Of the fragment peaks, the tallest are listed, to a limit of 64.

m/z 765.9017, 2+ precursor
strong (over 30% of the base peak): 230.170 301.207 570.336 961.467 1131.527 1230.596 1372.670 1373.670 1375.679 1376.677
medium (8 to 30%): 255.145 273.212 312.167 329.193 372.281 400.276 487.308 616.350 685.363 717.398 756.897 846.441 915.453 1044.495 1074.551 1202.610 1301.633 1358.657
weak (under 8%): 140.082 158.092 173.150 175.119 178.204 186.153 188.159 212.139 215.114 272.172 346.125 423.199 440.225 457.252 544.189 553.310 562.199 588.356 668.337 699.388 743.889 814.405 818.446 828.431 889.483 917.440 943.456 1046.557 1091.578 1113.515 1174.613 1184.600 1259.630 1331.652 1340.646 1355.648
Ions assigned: [(175.119, "y1"), (272.172, "y2"), (329.193, "y3"), (457.252, "y4"), (570.336, "y5"), (685.363, "y6"), (814.405, "y7"), (915.453, "y8"), (1044.495, "y9"), (1131.527, "y10"), (1230.596, "y11"), (301.207, "b1"), (400.276, "b2"), (487.308, "b3"), (616.350, "b4"), (717.398, "b5"), (846.441, "b6"), (961.467, "b7"), (1074.551, "b8"), (1202.610, "b9"), (1259.630, "b10"), (158.092, "y1-NH3"), (255.145, "y2-NH3"), (312.167, "y3-NH3"), (440.225, "y4-NH3"), (553.310, "y5-NH3"), (668.337, "y6-NH3"), (1113.515, "y10-H2O"), (699.388, "b5-H2O"), (828.431, "b6-H2O"), (943.456, "b7-H2O"), (1184.600, "b9-H2O"), (273.212, "a1"), (372.281, "a2"), (588.356, "a4"), (818.446, "a6"), (1046.557, "a8"), (1174.613, "a9"), (756.897, "precursor-H2O(2+)"), (346.125, "internal TED"), (230.170, "whole tag")]
Candidate: [TMT6plex]-AVSETEDLQGPR - secure, 99%
Molecular formula: C61[13C]4H108N17[15N]O24 | Mass error: +0.0 ppm | Bond coverage: 11 of 11 | Protein's organism: Mus musculus | Neutral mass: 1529.789 Da

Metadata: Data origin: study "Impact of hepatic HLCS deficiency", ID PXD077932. Taxonomy: Mus musculus. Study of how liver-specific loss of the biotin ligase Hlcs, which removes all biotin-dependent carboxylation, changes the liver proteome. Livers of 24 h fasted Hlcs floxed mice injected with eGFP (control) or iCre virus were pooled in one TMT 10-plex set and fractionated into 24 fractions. Experimental condition: run type: fraction series; material: liver; genotype: Hlcs floxed; time: 24 h fasted; tmt mix: eGFP-injected control and iCre-injected Hlcs liver knockout; fraction: 3. Proteolytic enzyme: trypsin. The spectra come from Orbitrap Fusion Lumos, and fragmentation was by HCD.